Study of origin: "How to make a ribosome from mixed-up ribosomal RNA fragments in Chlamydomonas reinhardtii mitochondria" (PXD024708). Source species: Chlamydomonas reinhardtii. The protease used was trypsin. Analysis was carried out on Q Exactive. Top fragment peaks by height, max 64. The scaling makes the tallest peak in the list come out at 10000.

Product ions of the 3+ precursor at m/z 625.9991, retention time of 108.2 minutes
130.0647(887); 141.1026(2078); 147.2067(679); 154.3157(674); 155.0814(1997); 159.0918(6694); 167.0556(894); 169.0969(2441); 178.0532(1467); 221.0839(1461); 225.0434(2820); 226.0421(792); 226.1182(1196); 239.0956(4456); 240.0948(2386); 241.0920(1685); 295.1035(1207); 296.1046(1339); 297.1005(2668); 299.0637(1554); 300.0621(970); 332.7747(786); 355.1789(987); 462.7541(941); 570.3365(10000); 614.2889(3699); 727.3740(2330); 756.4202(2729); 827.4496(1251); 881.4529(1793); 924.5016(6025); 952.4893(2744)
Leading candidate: LRDNDLPGAPAWPANLR
Confidence: fairly high, 90%
Mods: none
Error: +0.2 ppm
Cleavages seen: 7 of 16
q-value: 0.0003
Protein match: Uncharacterized protein (CHLRE_06g254600v5, A0A2K3DM91)
Protein positions: 917-933
Species: Chlamydomonas reinhardtii
Observed mass: 1874.975 Da
Order not shown by the fragments: L1-D5, P7-G8, P13-R17
Peak annotations:
141.1026 → internal AP-28
155.0814 → internal PG
159.0918 → Imm-W
169.0969 → internal AP
226.1182 → internal PGA
355.1789 → b6-18^2
462.7541 → y8^2
570.3365 → y5
614.2889 → b5
727.3740 → b6
756.4202 → y6
827.4496 → y7
881.4529 → b8
924.5016 → y8
952.4893 → b9